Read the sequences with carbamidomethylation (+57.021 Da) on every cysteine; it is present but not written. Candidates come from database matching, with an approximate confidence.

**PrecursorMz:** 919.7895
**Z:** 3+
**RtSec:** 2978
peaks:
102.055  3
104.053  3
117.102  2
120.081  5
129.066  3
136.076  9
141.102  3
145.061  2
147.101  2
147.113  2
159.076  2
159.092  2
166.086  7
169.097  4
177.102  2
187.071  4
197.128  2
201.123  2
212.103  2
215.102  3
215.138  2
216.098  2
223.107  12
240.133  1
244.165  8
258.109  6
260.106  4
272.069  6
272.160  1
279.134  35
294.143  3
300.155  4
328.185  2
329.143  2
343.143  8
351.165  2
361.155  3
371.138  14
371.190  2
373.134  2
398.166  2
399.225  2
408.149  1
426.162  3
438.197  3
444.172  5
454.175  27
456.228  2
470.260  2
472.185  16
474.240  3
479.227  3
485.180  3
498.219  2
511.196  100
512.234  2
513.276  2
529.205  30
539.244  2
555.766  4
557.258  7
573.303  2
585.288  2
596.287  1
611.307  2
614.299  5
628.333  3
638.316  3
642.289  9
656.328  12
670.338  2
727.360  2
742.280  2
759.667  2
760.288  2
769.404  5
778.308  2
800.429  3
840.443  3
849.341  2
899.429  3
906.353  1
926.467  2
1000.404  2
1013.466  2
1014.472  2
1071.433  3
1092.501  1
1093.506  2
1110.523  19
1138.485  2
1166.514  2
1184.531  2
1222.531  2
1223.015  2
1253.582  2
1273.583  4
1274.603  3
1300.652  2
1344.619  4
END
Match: VCTIVNIGSVAGEIAYPNGSIYCATK
Conf.: 99%
PTMs: only the fixed ones; Molecular formula: C120H193N31O39S2; Explained intensity: 18%; Neutral mass: 2756.347 Da; Stretches of unproven order: V1-C2, N6-I7, G8-E13, G19-I21, C23-T25
Interpreted peaks:
102.055 imm. E
136.076 imm. Y
147.113 y1
260.106 b2
343.143 b3-H2O
361.155 b3
456.228 b4-H2O
474.240 b4
479.227 y4
555.766 y10^2
573.303 b5
642.289 y5
800.429 b7
899.429 y8
926.467 b9-H2O
1013.466 y9
1014.472 y9 M+1
1092.501 y10-H2O
1093.506 y10-NH3
1110.523 y10
1273.583 y11
1300.652 b13
1344.619 y12

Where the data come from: Proteins were subjected to digestion with trypsin. MS2 spectra: HCD, acquired on Q Exactive HF.